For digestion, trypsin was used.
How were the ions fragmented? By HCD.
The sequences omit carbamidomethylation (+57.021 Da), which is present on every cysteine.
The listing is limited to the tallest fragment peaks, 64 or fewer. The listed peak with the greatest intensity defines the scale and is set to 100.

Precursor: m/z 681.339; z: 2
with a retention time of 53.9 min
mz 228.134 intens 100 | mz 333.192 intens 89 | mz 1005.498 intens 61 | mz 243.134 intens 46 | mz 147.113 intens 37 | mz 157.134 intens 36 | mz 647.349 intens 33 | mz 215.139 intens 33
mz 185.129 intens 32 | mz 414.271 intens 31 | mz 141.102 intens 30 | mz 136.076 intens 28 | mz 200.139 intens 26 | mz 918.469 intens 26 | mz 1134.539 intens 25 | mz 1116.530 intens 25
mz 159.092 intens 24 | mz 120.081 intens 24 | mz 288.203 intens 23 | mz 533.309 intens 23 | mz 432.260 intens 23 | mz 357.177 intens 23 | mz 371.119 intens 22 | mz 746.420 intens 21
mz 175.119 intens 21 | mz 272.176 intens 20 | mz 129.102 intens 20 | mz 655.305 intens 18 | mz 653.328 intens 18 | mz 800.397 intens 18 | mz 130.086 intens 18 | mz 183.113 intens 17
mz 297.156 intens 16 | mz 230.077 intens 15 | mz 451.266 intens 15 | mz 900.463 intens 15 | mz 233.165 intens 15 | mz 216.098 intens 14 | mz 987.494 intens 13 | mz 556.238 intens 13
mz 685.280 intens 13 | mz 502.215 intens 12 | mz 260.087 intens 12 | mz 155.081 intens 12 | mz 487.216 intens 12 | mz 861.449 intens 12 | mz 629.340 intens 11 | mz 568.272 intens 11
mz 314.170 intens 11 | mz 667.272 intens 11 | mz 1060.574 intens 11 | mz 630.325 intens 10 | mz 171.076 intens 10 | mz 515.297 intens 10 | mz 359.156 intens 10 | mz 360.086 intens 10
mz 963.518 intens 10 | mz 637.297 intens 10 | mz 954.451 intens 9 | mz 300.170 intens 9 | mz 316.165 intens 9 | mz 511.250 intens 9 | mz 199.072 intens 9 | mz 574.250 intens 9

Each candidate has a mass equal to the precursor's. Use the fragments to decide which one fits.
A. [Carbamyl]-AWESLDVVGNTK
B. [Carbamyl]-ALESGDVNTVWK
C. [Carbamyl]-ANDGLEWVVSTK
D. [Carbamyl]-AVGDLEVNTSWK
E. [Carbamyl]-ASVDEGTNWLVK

Candidate B.

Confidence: very strong
Identified fragments: y1-H2O (129.102), y1-NH3 (130.086), y1 (147.113), W immonium (159.092), a2 (200.139), internal-LE-CO (215.139), internal-NT (216.098), b2 (228.134), internal-LE (243.134), internal-SGD (260.087), y2-NH3 (316.165), y2 (333.192), b3 (357.177), internal-SGDV (359.156), y3 (432.260), y4-H2O (515.297), y4 (533.309), y5-H2O (629.340), y5-NH3 (630.325), y5 (647.349), y6 (746.420), y7 (861.449), y8-H2O (900.463), y8 (918.469), y9-H2O (987.494), y9 (1005.498), y10-H2O (1116.530), y10 (1134.539)